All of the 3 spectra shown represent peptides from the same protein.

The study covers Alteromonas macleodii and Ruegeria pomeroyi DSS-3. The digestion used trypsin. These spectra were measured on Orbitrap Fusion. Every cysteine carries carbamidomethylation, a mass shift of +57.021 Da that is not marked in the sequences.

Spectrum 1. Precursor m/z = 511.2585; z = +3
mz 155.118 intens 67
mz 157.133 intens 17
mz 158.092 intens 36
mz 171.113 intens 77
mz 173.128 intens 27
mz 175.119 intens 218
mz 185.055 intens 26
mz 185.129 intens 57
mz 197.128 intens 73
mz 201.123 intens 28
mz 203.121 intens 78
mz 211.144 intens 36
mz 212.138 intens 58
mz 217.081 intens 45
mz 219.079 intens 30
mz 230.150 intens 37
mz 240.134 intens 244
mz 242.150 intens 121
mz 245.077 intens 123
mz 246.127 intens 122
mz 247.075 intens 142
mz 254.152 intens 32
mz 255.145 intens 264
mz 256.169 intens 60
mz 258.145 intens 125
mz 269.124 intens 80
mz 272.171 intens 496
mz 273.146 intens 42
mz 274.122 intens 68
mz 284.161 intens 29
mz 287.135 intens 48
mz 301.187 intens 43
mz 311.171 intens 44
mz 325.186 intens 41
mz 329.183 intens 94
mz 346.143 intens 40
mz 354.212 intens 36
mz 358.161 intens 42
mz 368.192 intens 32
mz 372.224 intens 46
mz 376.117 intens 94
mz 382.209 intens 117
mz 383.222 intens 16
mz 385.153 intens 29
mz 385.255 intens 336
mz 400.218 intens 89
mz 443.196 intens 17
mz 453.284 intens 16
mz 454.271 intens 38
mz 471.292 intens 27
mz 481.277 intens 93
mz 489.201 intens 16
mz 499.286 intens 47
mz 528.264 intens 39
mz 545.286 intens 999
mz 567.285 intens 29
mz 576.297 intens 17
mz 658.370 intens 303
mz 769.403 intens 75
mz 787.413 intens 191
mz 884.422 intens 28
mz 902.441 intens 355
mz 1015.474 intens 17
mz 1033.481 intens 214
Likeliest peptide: GSIAAVMDELCLPR
How sure: high, 99%
Also possible: nothing close
Fragment assignments:
175.12  y1
272.17  y2
385.26  y3
545.29  y4
273.15  y4 2+
658.37  y5
787.41  y6
902.44  y7
1033.48  y8
258.15  b3
329.18  b4
400.22  b5
499.29  b6
158.09  y1-NH3
255.15  y2-NH3
528.26  y4-NH3
769.40  y6-H2O
884.42  y7-H2O
1015.47  y8-H2O
240.13  b3-H2O
311.17  b4-H2O
382.21  b5-H2O
481.28  b6-H2O
230.15  a3
301.19  a4
372.22  a5
471.29  a6
157.13  int(IA-CO)
171.11  int(AV)
173.13  int(SI-CO)
185.13  int(IA)
201.12  int(SI)
211.14  int(LP)
217.08  int(DE-CO)
219.08  int(MD-CO)
242.15  int(AAV)
245.08  int(DE)
246.13  int(LC-CO)
247.08  int(MD)
274.12  int(LC)
346.14  int(VMD)
358.16  int(DEL)
376.12  int(MDE)
489.20  int(MDEL)

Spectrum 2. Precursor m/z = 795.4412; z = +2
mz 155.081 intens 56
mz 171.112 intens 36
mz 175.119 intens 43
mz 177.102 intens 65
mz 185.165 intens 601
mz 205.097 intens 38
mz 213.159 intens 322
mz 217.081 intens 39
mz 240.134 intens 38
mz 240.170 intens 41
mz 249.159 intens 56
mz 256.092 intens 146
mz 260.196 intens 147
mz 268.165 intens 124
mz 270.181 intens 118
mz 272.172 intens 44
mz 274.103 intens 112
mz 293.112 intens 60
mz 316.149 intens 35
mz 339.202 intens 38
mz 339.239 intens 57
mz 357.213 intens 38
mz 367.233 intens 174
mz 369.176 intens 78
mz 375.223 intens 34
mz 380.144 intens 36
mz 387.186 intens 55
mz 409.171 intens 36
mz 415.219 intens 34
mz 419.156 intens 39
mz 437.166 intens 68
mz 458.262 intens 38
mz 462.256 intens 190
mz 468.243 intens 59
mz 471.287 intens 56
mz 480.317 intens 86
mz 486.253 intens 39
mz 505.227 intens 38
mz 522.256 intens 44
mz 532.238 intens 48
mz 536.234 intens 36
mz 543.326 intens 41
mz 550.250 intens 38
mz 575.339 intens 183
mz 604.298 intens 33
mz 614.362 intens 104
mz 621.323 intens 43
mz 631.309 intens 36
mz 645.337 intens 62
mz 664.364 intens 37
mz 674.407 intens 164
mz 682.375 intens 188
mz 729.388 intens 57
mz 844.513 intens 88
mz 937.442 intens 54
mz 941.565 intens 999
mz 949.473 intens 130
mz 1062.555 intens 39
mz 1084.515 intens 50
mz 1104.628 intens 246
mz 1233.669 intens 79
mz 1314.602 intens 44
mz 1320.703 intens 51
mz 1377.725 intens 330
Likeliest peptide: VLGSEYPGIVISDIK
How sure: high, 99%
Also possible: nothing close
Fragment assignments:
260.20  y2
375.22  y3
462.26  y4
575.34  y5
674.41  y6
844.51  y8
941.57  y9
471.29  y9 2+
1104.63  y10
1233.67  y11
1320.70  y12
1377.73  y13
213.16  b2
270.18  b3
357.21  b4
486.25  b5
339.20  b4-H2O
468.24  b5-H2O
631.31  b6-H2O
185.17  a2
458.26  a5
155.08  int(PG)
171.11  int(LG)
217.08  int(SE)
256.09  int(GSE-H2O)
268.17  int(PGI)
274.10  int(GSE)
293.11  int(EY)
316.15  int(ISD)
367.23  int(PGIV)
380.14  int(SEY)
387.19  int(LGSE)
415.22  int(VISD)
437.17  int(GSEY)
480.32  int(PGIVI)

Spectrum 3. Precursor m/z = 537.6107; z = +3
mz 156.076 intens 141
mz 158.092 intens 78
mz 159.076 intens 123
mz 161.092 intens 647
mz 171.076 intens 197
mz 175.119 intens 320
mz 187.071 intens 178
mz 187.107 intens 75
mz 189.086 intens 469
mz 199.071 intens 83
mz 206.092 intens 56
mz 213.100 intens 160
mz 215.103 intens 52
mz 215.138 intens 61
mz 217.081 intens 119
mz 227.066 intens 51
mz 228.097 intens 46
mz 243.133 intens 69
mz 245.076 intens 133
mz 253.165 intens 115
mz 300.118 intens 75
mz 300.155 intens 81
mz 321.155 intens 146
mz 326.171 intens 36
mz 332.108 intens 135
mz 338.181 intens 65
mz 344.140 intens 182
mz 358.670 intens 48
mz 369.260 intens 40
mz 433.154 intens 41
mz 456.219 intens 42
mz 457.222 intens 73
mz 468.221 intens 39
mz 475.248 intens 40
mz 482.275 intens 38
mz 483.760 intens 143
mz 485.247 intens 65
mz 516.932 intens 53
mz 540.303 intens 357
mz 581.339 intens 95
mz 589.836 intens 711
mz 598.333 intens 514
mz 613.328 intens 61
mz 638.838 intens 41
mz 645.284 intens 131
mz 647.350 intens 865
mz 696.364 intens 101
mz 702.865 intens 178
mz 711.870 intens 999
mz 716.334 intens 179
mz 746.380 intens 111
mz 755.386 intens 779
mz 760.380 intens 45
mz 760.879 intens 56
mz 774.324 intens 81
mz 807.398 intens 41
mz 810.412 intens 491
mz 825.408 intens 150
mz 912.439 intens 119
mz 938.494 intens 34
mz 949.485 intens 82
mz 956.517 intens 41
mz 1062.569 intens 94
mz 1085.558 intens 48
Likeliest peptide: TSEDVLRPDLFYR
How sure: high, 99%
Also possible: nothing close
Fragment assignments:
175.12  y1
338.18  y2
485.25  y3
598.33  y4
810.41  y6
483.76  y7 2+
540.30  y8 2+
589.84  y9 2+
647.35  y10 2+
711.87  y11 2+
755.39  y12 2+
189.09  b2
433.15  b4
158.09  y1-NH3
321.16  y2-NH3
468.22  y3-NH3
949.49  y7-NH3
475.25  y7-NH3 2+
1062.57  y8-NH3
638.84  y10-NH3 2+
702.87  y11-H2O 2+
746.38  y12-H2O 2+
171.08  b2-H2O
300.12  b3-H2O
161.09  a2
187.11  int(DV-CO)
199.07  int(SE-H2O)
215.10  int(DV)
217.08  int(SE)
227.07  int(ED-H2O)
245.08  int(ED)
326.17  int(PDL)
332.11  int(SED)
369.26  int(VLR)
482.28  int(LRPD)

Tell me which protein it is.
C4-dicarboxylate transport transcriptional regulatory protein DctD (dctD-1, Q5LS76, Ruegeria pomeroyi).

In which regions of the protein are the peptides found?
VLGSEYPGIVISDIK (43-57), TSEDVLRPDLFYR (280-292), GSIAAVMDELCLPR (413-426).

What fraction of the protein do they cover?
9% of the protein: 42 of 444 residues.